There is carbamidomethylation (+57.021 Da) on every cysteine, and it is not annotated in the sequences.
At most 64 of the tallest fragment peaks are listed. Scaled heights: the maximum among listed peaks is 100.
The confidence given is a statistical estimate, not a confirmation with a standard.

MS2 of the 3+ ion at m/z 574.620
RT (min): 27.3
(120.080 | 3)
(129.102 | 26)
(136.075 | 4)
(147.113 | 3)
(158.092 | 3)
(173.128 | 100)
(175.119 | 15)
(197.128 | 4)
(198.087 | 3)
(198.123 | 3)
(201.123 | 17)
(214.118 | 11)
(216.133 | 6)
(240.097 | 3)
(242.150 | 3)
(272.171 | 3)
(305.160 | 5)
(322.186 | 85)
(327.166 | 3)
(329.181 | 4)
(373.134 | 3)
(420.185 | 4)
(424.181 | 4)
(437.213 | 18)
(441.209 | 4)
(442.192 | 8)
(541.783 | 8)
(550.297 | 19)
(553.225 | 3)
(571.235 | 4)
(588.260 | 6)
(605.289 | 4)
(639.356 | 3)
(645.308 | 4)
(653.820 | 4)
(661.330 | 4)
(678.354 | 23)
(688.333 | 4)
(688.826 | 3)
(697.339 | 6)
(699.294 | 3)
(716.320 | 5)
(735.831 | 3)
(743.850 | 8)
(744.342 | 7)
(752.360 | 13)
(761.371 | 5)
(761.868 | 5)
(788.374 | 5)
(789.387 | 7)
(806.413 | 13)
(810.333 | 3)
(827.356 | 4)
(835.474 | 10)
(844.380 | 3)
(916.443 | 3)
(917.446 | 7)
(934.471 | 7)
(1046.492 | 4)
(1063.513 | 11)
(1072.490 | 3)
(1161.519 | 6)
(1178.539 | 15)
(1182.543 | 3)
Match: SLQSKDEQQQLDFR, probability 99%
Molecular formula: C72H116N22O27; Calculated monoisotopic mass: 1720.8380 Da; Matched intensity: 73%; Bonds covered: 12 of 13; Precursor neutral mass: 1720.838 Da; Order not fixed by the main ion series: S1-L2
Ions assigned: 120.080 = Imm-F, 158.092 = y1-NH3, 173.128 = a2, 175.119 = y1, 198.123 = internal-SK-H2O, 201.123 = b2, 216.133 = internal-SK, 242.150 = internal-LQ, 305.160 = y2-NH3, 322.186 = y2, 329.181 = b3, 373.134 = internal-DEQ, 420.185 = y3-NH3, 437.213 = y3, 550.297 = y4, 645.308 = y10-NH3 2+, 653.820 = y10 2+, 661.330 = y5-NH3, 678.354 = y5, 688.333 = y11-H2O 2+, 688.826 = y11-NH3 2+, 697.339 = y11 2+, 752.360 = y12-H2O 2+, 761.371 = y12 2+, 761.868 = y12 2+ 13C, 788.374 = b7, 789.387 = y6-NH3, 806.413 = y6, 917.446 = y7-NH3, 934.471 = y7, 1046.492 = y8-NH3, 1063.513 = y8, 1161.519 = y9-NH3, 1178.539 = y9

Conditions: The sample was taken from Homo sapiens. Recorded for this sample: clinical group: histologically normal; time: fetal; material: heart; extract: basic reversed-phase peptide fractionation; method: basic reversed-phase fractionation, LTQ Orbitrap Elite; fraction: 07. Peptides were generated by digestion with trypsin. Note that fragmentation was by HCD.